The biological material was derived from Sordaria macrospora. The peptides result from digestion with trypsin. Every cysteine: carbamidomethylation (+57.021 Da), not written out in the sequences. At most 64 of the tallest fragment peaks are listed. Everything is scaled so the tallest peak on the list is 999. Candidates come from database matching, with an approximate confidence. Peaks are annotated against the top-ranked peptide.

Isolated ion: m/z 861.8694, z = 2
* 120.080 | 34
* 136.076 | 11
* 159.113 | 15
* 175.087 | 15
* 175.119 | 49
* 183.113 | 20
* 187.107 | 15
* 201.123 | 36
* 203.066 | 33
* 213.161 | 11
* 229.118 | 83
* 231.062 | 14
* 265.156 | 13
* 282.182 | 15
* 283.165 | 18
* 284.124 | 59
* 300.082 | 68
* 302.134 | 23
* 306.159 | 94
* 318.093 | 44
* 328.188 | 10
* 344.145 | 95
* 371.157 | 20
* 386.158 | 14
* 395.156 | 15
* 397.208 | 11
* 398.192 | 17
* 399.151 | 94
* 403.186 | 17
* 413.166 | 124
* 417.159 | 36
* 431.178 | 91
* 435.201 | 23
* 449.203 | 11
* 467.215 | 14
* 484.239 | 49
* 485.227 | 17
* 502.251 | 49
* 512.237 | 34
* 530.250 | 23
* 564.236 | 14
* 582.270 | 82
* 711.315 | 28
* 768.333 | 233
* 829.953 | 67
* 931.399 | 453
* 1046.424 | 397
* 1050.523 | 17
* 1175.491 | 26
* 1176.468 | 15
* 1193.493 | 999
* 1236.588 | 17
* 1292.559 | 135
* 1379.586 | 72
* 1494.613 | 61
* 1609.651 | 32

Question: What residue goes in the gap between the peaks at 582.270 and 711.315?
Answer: For a gap of 129.045, the match is glutamate (E), with residue mass 129.043.

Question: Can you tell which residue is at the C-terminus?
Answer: R, that is, arginine.

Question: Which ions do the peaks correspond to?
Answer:
120.080: imm(F)
136.076: imm(Y)
159.113: internal SV-CO
175.119: y_1
187.107: internal SV
201.123: a_2
203.066: internal DS
229.118: b_2
231.062: internal DD
284.124: internal DSV-H2O
300.082: internal DDS-H2O
302.134: internal DSV
306.159: y_2
318.093: internal DDS
344.145: b_3
413.166: b_4-H2O
417.159: internal DDSV
431.178: b_4
435.201: y_3
449.203: internal DSVF
502.251: a_5
512.237: b_5-H2O
530.250: b_5
582.270: y_4
711.315: y_5
768.333: y_6
931.399: y_7
1046.424: y_8
1175.491: y_9-H2O
1176.468: y_9-NH3
1193.493: y_9
1292.559: y_10
1379.586: y_11
1494.613: y_12
1609.651: y_13

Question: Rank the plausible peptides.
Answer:
* LDDSVFDYGEFEMR (99%)

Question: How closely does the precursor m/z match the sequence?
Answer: Taking 861.8694 as the calculated m/z, the error equals 0.0 ppm.

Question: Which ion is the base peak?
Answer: The ion y_9 gives the peak at m/z 1193.493; it corresponds to the last 9 residues (FDYGEFEMR), charge 1+.